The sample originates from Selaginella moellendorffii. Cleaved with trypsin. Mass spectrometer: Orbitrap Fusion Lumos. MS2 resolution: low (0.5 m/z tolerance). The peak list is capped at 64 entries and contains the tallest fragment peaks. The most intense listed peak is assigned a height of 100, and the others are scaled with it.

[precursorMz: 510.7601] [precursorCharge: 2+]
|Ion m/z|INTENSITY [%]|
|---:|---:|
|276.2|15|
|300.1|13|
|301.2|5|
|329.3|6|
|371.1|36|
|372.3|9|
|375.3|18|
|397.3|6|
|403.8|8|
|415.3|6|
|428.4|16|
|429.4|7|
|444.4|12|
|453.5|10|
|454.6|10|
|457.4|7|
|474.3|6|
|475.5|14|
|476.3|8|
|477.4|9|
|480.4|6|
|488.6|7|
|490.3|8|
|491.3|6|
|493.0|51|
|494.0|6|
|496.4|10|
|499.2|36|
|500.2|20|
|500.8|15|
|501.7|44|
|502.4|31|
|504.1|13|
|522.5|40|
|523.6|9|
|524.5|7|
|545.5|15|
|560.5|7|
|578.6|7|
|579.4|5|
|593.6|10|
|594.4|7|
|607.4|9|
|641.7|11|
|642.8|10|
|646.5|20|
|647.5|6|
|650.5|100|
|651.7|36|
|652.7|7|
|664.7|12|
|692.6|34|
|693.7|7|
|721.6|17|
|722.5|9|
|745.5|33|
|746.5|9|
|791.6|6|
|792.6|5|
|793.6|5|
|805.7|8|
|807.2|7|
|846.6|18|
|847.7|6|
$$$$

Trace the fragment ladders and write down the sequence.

Converting the precursor at m/z 510.7601 (2+) to neutral mass gives 1019.506 Da.

y-ion ladder, read starting at the C-terminus, from H2O plus a proton (19.018):
y2 276.2: +257.2 = a gap that fits A + W, or E + K/Q, or R + T (order open)
y3 375.3: +99.1 = V
y4 522.5: +147.2 = F
y5 593.6: +71.1 = A
y6 650.5: +56.9 = G
y7 721.6: +71.1 = A
Last y ion to MH+: 298.9 = a gap that fits L/I + W (order open)

b series (read from the N-terminus; start 1.007, a proton):
b? 300.1: +299.1 = a gap that fits L/I + W (order open)
b? 371.1: +71.0 = A
b? 428.4: +57.3 = G
b? 499.2: +70.8 = A
b? 646.5: +147.3 = F
b? 745.5: +99.0 = V
b? 846.6: +101.1 = T
Going from the last b ion to the whole peptide (MH+ minus water): 155.9 = R

Putting the steps together: {299.1}AGAFVTR. This is not a full sequence.

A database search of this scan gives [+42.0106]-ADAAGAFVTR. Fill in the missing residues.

- [+42.0106]-ADA: calculated 299.112, observed 299.1
Peptide mass: 1019.504 Da (calculated).

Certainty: confident, 99%
Assignments: y6 (650.5); parent-H2O²⁺ (501.7); y4 (522.5); b4 (371.1); b6 (499.2); b8 (745.5); b7 (646.5); b9 (846.6); y3 (375.3); y7 (721.6); b5 (428.4); y2 (276.2); b3 (300.1); y9²⁺ (454.6); y5 (593.6); b8 13C (746.5); y7 13C (722.5); y4 13C (523.6); b4 13C (372.3); b9 13C (847.7); b7 13C (647.5)